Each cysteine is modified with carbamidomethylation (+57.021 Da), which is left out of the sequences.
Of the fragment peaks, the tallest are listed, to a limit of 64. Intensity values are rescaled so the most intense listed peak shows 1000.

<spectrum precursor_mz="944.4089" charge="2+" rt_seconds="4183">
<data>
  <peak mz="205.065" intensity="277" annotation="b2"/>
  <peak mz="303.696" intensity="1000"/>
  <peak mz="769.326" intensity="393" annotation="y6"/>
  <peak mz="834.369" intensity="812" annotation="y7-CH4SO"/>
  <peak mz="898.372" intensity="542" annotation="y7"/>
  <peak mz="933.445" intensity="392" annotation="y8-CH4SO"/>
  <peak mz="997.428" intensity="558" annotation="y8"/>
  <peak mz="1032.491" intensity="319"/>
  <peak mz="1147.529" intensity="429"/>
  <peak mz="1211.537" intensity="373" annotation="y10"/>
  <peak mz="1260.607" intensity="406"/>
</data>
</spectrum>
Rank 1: GM(+15.99)ETELDVVEGM(+15.99)QFDR
Estimated confidence: fairly high, 90%
Modifications: oxidation on M2 and oxidation on M12
Chemical formula: C77H122N20O31S2
Error: +0.3 ppm
Explained intensity: 61%
Bond coverage: 5 of 15
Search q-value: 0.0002
Source protein: Chaperonin GroEL (groEL, Q8CWW6)
Position in protein: 180-195
Species: Streptococcus mutans
Neutral mass: 1886.803 Da
Order taken from the database: G1-M2, E3-L6, D7-V8, G11-R16

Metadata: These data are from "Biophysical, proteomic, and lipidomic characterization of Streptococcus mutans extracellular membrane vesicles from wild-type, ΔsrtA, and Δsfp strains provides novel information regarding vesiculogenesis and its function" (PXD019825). Taxon: Streptococcus mutans serotype C. Conditions of this sample: material: cytoplasmic membrane; medium: Terleckyj defined medium; genotype: sfp deletion. The proteins had been digested by trypsin. Recorded on Q Exactive HF.